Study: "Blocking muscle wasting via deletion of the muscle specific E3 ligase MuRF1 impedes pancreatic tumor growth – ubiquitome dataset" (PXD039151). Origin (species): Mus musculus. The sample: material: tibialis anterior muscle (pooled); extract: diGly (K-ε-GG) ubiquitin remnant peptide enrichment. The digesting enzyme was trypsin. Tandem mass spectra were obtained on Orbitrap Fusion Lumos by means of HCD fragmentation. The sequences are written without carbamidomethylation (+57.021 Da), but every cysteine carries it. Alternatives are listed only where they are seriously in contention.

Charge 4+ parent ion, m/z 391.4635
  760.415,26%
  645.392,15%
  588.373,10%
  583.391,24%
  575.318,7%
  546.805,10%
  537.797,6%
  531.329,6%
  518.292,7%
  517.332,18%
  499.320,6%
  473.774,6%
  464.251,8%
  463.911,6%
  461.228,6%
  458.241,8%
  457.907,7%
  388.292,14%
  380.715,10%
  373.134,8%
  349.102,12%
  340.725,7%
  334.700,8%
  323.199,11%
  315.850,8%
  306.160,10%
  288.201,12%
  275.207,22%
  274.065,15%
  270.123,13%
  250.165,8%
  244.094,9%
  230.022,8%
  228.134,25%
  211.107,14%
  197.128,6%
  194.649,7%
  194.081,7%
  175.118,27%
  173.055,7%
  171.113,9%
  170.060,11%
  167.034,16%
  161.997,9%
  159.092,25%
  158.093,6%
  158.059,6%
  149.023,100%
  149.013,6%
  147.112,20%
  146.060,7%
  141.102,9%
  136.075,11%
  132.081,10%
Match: VQWFK(gg)DGAEIKK (confidence 99%)
Monoisotopic mass: 1561.8253 Da | Explained intensity: 37% | Measured neutral mass: 1561.825 Da | Residues whose order the peaks leave open: V1-Q2, F4-K5
Peak identities: 147.112 y1+ | 159.092 imm(W) | 194.649 y3++ | 211.107 b2-NH3+ | 228.134 b2+ | 244.094 int. DGA | 250.165 y4-H2O++ | 275.207 y2+ | 323.199 y6++ | 373.134 int. DGAE | 380.715 y7++ | 388.292 y3+ | 499.320 y4-H2O+ | 517.332 y4+ | 575.318 y9++ | 588.373 y5+ | 645.392 y6+ | 760.415 y7+